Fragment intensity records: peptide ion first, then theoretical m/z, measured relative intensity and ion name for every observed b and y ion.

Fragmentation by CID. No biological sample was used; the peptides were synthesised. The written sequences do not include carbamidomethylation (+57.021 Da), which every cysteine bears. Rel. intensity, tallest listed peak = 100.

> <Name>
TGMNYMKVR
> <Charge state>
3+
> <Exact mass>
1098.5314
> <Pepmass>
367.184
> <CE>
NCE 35
|peak_mz|I|label|
|---|---|---|
|137.597|1|y2^2+|
|159.076|5|b2|
|175.119|1|y1|
|267.165|7|y4^2+|
|274.187|1|y2|
|290.117|1|b3|
|348.697|3|y5^2+|
|402.282|2|y3|
|404.160|1|b4|
|405.718|13|y6^2+|
|463.217|1|b8^2+|
|471.238|42|y7^2+|
|499.749|100|y8^2+|
|533.323|7|y4|
|567.223|1|b5|
|696.386|1|y5|
|698.264|1|b6|
|810.429|1|y6|
|826.359|1|b7|
//

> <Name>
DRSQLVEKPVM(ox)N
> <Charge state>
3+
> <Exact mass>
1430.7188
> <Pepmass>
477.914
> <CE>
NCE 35
|peak_mz|I|label|
|---|---|---|
|180.087|1|b3^2+|
|244.117|1|b4^2+|
|272.135|1|b2|
|280.096|3|y2|
|300.659|6|b5^2+|
|350.193|27|b6^2+|
|359.167|1|b3|
|367.181|3|y6^2+|
|379.165|1|y3|
|414.714|6|b7^2+|
|416.715|7|y7^2+|
|473.257|1|y8^2+|
|487.226|5|b4|
|527.288|1|b9^2+|
|537.287|1|y9^2+|
|576.822|10|b10^2+|
|580.803|1|y10^2+|
|600.310|21|b5|
|604.312|5|y5|
|650.340|100|b11^2+|
|699.378|9|b6|
|733.355|29|y6|
|828.421|6|b7|
|832.423|3|y7|
|945.507|1|y8|
|956.516|1|b8|
//

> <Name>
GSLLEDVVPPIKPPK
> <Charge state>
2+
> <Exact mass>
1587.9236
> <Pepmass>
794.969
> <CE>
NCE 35
|peak_mz|I|label|
|---|---|---|
|244.166|1|y2|
|258.145|1|b3|
|341.218|13|y3|
|371.229|3|b4|
|388.755|1|y7^2+|
|438.289|1|y8^2+|
|469.313|6|y4|
|500.271|2|b5|
|545.337|2|y10^2+|
|582.397|1|y5|
|609.858|3|y11^2+|
|615.298|3|b6|
|666.400|5|y12^2+|
|673.390|1|b13^2+|
|679.450|6|y6|
|714.367|12|b7|
|722.942|4|y13^2+|
|766.458|7|y14^2+|
|776.503|100|y7|
|813.435|9|b8|
|875.571|23|y8|
|910.488|1|b9|
|974.640|9|y9|
|1007.541|1|b10|
|1089.667|12|y10|
|1120.625|8|b11|
|1218.709|7|y11|
|1248.720|2|b12|
|1331.793|1|y12|
|1345.773|1|b13|
|1442.825|1|b14|
|1531.909|1|y14|
//

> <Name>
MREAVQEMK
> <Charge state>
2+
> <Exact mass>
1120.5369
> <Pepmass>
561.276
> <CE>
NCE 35
|peak_mz|I|label|
|---|---|---|
|278.153|35|y2|
|288.149|3|b2|
|294.152|1|b5^2+|
|353.184|1|y6^2+|
|358.181|1|b6^2+|
|407.196|3|y3|
|417.191|4|b3|
|422.703|8|b7^2+|
|488.223|6|b8^2+|
|488.229|6|b4|
|495.755|2|y8^2+|
|535.254|4|y4|
|587.297|15|b5|
|634.323|3|y5|
|705.360|4|y6|
|715.356|19|b6|
|834.403|9|y7|
|844.398|100|b7|
|975.439|37|b8|
|990.504|1|y8|
//

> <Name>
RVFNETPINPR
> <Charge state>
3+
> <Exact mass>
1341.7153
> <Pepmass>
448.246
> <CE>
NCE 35
|peak_mz|I|label|
|---|---|---|
|175.119|1|y1|
|202.126|1|b3^2+|
|256.177|1|b2|
|259.148|1|b4^2+|
|272.172|2|y2|
|298.679|90|y5^2+|
|323.669|7|b5^2+|
|349.203|6|y6^2+|
|374.193|70|b6^2+|
|386.215|7|y3|
|403.245|2|b3|
|413.725|4|y7^2+|
|422.719|2|b7^2+|
|470.746|1|y8^2+|
|479.261|2|b8^2+|
|499.299|5|y4|
|517.288|3|b4|
|536.283|2|b9^2+|
|544.280|1|y9^2+|
|593.814|1|y10^2+|
|596.352|100|y5|
|646.331|23|b5|
|697.399|2|y6|
|747.378|32|b6|
|826.442|1|y7|
|844.431|1|b7|
|957.515|1|b8|
|1071.558|1|b9|
//

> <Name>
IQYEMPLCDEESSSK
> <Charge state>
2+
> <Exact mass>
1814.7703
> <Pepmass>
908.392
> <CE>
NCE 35
|peak_mz|I|label|
|---|---|---|
|321.177|1|y3|
|391.164|1|y7^2+|
|405.213|4|b3|
|408.209|2|y4|
|471.179|1|y8^2+|
|534.256|8|b4|
|537.251|4|y5|
|576.248|2|y10^2+|
|641.768|3|y11^2+|
|665.296|15|b5|
|666.294|6|y6|
|706.289|1|y12^2+|
|762.349|2|b6|
|781.321|5|y7|
|787.821|17|y13^2+|
|851.850|4|y14^2+|
|875.433|4|b7|
|941.352|8|y8|
|1035.464|2|b8|
|1054.436|3|y9|
|1150.491|1|b9|
|1151.489|100|y10|
|1279.533|1|b10|
|1282.529|26|y11|
|1408.576|2|b11|
|1411.572|10|y12|
|1495.608|1|b12|
|1574.635|25|y13|
|1582.640|1|b13|
|1669.672|1|b14|
|1702.693|1|y14|
//

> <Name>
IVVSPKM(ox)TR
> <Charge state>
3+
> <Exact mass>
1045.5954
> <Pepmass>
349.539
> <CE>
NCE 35
|peak_mz|I|label|
|---|---|---|
|175.119|2|y1|
|212.105|1|y3^2+|
|213.160|12|b2|
|276.152|1|y4^2+|
|276.167|1|y2|
|312.228|1|b3|
|324.679|4|y5^2+|
|368.195|3|y6^2+|
|399.260|1|b4|
|417.729|100|y7^2+|
|423.202|1|y3|
|467.263|19|y8^2+|
|496.313|1|b5|
|551.297|1|y4|
|624.408|1|b6|
|648.350|1|y5|
|735.382|1|y6|
//

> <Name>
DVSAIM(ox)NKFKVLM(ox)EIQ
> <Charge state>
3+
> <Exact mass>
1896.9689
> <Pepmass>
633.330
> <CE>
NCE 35
|peak_mz|I|label|
|---|---|---|
|215.103|1|b2|
|260.160|1|y2|
|302.135|1|b3|
|373.172|1|b4|
|389.203|1|y3|
|438.218|1|b8^2+|
|438.747|1|y7^2+|
|486.256|1|b5|
|511.752|1|b9^2+|
|512.281|1|y8^2+|
|536.238|1|y4|
|575.800|15|b10^2+|
|649.323|1|y5|
|681.876|2|b12^2+|
|747.334|1|b7|
|748.391|1|y6|
|755.394|5|b13^2+|
|763.409|1|y12^2+|
|798.928|1|y13^2+|
|819.915|15|b14^2+|
|842.444|7|y14^2+|
|875.429|2|b8|
|876.457|100|b15^2+|
|876.486|100|y7|
|1022.498|1|b9|
|1023.554|1|y8|
|1150.593|1|b10|
|1151.649|1|y9|
|1249.661|1|b11|
|1265.692|1|y10|
|1362.745|1|b12|
|1412.728|1|y11|
//

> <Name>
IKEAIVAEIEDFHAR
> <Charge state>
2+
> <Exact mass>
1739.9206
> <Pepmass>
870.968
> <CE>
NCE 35
|peak_mz|I|label|
|---|---|---|
|246.156|1|y2|
|363.231|2|b7^2+|
|371.229|5|b3|
|383.215|10|y3|
|442.266|11|b4|
|444.222|1|y7^2+|
|484.295|3|b9^2+|
|508.743|1|y8^2+|
|530.283|30|y4|
|544.262|2|y9^2+|
|555.350|18|b5|
|593.796|4|y10^2+|
|606.330|1|b11^2+|
|645.310|23|y5|
|650.338|3|y11^2+|
|654.419|31|b6|
|685.857|6|y12^2+|
|725.456|27|b7|
|748.393|4|b13^2+|
|750.378|16|y13^2+|
|774.353|36|y6|
|783.912|3|b14^2+|
|814.426|13|y14^2+|
|854.498|31|b8|
|887.437|36|y7|
|967.582|23|b9|
|1016.480|52|y8|
|1087.517|100|y9|
|1096.625|15|b10|
|1186.585|83|y10|
|1211.652|31|b11|
|1299.669|31|y11|
|1358.720|8|b12|
|1370.706|10|y12|
|1495.779|6|b13|
|1499.749|14|y13|
|1566.816|9|b14|
//

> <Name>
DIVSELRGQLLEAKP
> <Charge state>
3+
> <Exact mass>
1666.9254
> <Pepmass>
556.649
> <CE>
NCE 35
|peak_mz|I|label|
|---|---|---|
|229.118|11|b2|
|244.166|1|y2|
|279.168|1|y5^2+|
|315.203|1|y3|
|328.187|5|b3|
|335.710|1|y6^2+|
|407.227|2|b7^2+|
|415.219|1|b4|
|428.250|1|y8^2+|
|444.245|3|y4|
|499.767|3|b9^2+|
|544.261|2|b5|
|556.309|1|b10^2+|
|557.329|1|y5|
|562.843|1|y10^2+|
|612.851|4|b11^2+|
|627.364|6|y11^2+|
|657.345|1|b6|
|670.880|29|y12^2+|
|677.372|1|b12^2+|
|712.891|6|b13^2+|
|720.414|100|y13^2+|
|776.938|41|b14^2+|
|776.956|41|y14^2+|
|798.472|1|y7|
|813.446|1|b7|
|855.493|2|y8|
|870.468|1|b8|
|998.527|1|b9|
|1011.595|1|y9|
|1111.611|1|b10|
|1224.695|1|b11|
|1353.737|1|b12|
|1424.774|1|b13|
//

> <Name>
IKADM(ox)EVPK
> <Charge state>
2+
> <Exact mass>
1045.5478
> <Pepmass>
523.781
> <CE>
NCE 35
|peak_mz|I|label|
|---|---|---|
|147.113|1|y1|
|242.186|14|b2|
|244.166|24|y2|
|310.160|1|y5^2+|
|313.223|2|b3|
|343.234|8|y3|
|367.673|1|y6^2+|
|402.202|1|b7^2+|
|403.192|1|y7^2+|
|428.250|9|b4|
|450.728|1|b8^2+|
|467.239|43|y8^2+|
|472.277|4|y4|
|575.286|1|b5|
|619.312|12|y5|
|704.328|6|b6|
|734.339|10|y6|
|803.397|42|b7|
|805.376|100|y7|
|900.450|2|b8|
|933.471|1|y8|
//

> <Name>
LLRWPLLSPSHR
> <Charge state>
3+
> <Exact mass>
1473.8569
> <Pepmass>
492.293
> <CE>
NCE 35
|peak_mz|I|label|
|---|---|---|
|175.119|15|y1|
|192.142|1|b3^2+|
|200.109|16|y3^2+|
|227.175|73|b2|
|248.635|50|y4^2+|
|285.182|14|b4^2+|
|292.151|48|y5^2+|
|312.178|9|y2|
|333.708|19|b5^2+|
|348.693|13|y6^2+|
|383.277|4|b3|
|390.250|41|b6^2+|
|399.210|27|y3|
|405.235|6|y7^2+|
|446.792|61|b7^2+|
|453.761|7|y8^2+|
|496.263|8|y4|
|538.834|3|b9^2+|
|546.801|3|y9^2+|
|569.356|10|b4|
|582.350|2|b10^2+|
|583.295|100|y5|
|624.852|14|y10^2+|
|650.880|5|b11^2+|
|666.409|11|b5|
|681.394|11|y11^2+|
|696.379|47|y6|
|779.493|49|b6|
|809.463|5|y7|
|892.577|25|b7|
|979.609|13|b8|
|1163.693|1|b10|
//